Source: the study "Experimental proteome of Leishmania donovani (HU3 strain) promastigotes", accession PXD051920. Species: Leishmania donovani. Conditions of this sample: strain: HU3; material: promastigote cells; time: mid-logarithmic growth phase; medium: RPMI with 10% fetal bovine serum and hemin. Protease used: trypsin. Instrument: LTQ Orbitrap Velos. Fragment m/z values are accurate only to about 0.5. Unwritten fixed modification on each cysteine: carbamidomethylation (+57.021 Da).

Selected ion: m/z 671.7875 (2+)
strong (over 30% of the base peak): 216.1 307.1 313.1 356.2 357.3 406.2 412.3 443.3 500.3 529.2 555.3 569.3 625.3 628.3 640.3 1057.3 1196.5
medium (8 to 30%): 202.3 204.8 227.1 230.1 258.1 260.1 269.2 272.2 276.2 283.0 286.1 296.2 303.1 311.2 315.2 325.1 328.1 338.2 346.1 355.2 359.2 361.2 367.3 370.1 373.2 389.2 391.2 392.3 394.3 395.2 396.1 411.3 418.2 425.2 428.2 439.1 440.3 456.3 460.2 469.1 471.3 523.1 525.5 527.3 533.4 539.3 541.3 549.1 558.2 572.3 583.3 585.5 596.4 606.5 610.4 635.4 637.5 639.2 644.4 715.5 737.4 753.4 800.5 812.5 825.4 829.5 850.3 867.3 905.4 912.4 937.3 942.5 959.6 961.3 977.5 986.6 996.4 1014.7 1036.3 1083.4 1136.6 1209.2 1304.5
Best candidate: GDLPCCAYVCK
Match probability: 99%
Mods: only the fixed ones | Precursor mass error: +6.6 ppm | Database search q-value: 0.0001 | Neutral mass: 1341.560 Da | Order taken from the database: G1-L3, P4-C5
Assigned peaks:
258.1 → a3
286.1 → b3
307.1 → y2
355.2 → a4
389.2 → y3-NH3
406.2 → y3
529.2 → y8²⁺
569.3 → y4
640.3 → y5
800.5 → y6
937.3 → b8
1057.3 → y8
1196.5 → b10